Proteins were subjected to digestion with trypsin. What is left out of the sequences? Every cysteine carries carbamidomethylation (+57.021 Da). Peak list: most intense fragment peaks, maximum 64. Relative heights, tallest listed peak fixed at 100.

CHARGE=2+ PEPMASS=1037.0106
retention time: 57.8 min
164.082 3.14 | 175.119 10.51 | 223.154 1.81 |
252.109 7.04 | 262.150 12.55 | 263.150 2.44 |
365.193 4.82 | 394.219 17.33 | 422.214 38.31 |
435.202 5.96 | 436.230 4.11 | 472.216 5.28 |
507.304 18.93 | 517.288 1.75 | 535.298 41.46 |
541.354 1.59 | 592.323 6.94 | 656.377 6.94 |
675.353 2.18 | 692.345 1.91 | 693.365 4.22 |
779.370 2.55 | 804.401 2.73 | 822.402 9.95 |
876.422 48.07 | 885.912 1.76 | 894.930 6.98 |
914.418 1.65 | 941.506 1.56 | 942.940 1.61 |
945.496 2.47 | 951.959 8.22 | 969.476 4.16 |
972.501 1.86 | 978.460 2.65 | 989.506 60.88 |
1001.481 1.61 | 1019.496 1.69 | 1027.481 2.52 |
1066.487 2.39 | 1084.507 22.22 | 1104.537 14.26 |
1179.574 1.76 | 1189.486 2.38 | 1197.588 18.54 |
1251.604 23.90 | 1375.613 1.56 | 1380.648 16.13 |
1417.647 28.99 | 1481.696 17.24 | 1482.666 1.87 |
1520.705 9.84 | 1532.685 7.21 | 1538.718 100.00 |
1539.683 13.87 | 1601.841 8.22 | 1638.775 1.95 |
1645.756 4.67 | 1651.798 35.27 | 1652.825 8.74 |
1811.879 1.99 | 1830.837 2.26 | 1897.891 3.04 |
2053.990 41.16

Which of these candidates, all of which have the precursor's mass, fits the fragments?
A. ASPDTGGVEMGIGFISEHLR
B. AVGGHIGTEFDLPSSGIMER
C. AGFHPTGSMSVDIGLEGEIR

Selected: B, AVGGHIGTEFDLPSSGIMER.

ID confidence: secure
Peak identities: 175.12 = y(1) +R; 435.20 = y(3) +ME; 692.35 = y(6) +SGI; 779.37 = y(7) +S; 876.42 = y(8) +P; 989.51 = y(9) +L; 1104.54 = y(10) +D; 1251.60 = y(11) +F; 1380.65 = y(12) +E; 1481.70 = y(13) +T; 1538.72 = y(14) +G; 1651.80 = y(15) +I; 894.93 = y(16)(2+) +H; 951.96 = y(18)(2+) +GG; 1001.48 = y(19)(2+) +V; 422.21 = b(5); 535.30 = b(6) +I; 592.32 = b(7) +G; 693.37 = b(8) +T; 822.40 = b(9) +E; 969.48 = b(10) +F; 1084.51 = b(11) +D; 1197.59 = b(12) +L; 1520.71 = y(14)-18; 942.94 = y(18)-18(2+); 517.29 = b(6)-18; 675.35 = b(8)-18; 804.40 = b(9)-18; 1066.49 = b(11)-18; 1179.57 = b(12)-18; 394.22 = a(5); 507.30 = a(6); 252.11 = int(GGH); 365.19 = int(GGHI)